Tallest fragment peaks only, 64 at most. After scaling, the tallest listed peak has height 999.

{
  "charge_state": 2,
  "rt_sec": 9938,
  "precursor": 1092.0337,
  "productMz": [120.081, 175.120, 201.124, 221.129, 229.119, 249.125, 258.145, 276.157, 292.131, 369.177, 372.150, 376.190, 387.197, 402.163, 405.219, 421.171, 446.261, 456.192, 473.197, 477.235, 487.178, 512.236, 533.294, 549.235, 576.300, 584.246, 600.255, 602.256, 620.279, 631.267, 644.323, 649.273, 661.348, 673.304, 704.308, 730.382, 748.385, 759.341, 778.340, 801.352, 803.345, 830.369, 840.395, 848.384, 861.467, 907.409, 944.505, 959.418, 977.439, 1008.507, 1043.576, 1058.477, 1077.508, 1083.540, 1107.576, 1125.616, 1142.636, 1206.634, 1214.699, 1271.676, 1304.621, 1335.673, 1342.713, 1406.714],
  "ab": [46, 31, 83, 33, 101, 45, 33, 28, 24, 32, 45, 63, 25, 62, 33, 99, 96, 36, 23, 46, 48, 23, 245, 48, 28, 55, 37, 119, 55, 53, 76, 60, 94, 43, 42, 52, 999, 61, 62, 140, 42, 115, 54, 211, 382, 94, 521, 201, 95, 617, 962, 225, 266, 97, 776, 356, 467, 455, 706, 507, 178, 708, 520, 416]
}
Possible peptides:
* DIFTGDQAEVVM[Oxidation]ISQSGIEK (99%)
Calculated mass: 2182.0464 Da
Precursor mass error: +3.0 ppm
Matched intensity: 70%
Bond coverage: 15 of 19
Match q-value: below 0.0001
Measured neutral mass: 2182.053 Da
Stretches of unproven order: D1-I2, G5-D6, G17-I18, E19-K20
Fragment matches:
* 748.385 = y7
* 1043.576 = y10-CH4SO
* 1107.576 = y10
* 1335.673 = y12
* 1008.507 = y9
* 944.505 = y9-CH4SO
* 1142.636 = y11-CH4SO
* 1206.634 = y11
* 1406.714 = y13
* 861.467 = y8
* 533.294 = y5
* 1058.477 = b10-H2O
* 848.384 = b8
* 959.418 = b9-H2O
* 830.369 = b8-H2O
* 229.119 = b2
* 421.171 = internal FTGD
* 446.261 = y4
* 977.439 = b9
* 661.348 = y6
* 201.124 = a2
* 644.323 = y6-NH3
* 376.190 = b3
* 402.163 = internal TGDQ
* 759.341 = b7-H2O
* 649.273 = b6
* 631.267 = b6-H2O
* 730.382 = y7-H2O
* 120.081 = imm(F)
* 477.235 = b4
* 372.150 = internal GDQA
* 249.125 = internal FT
* 258.145 = y2-H2O
* 221.129 = internal FT-CO
* 276.157 = y2

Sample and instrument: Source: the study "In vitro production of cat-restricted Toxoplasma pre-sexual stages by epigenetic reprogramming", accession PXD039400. Organisms in this study: Homo sapiens and Toxoplasma gondii RH. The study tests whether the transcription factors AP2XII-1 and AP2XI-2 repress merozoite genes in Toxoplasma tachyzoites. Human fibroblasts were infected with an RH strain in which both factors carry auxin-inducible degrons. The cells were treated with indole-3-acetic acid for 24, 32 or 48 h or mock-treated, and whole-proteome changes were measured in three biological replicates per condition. Sample details: strain: RH AP2XII-1 mAID / AP2XI-2 mAID; material: infected human foreskin fibroblast cells; genotype: AP2XII-1 and AP2XI-2 conditional double knockdown (auxin-inducible degron); treatment: indole-3-acetic acid (AP2 depletion); time: 48 h; medium: DMEM with 10% fetal bovine serum. Peptides were generated by digestion with trypsin. Instrument of acquisition: Q Exactive HF.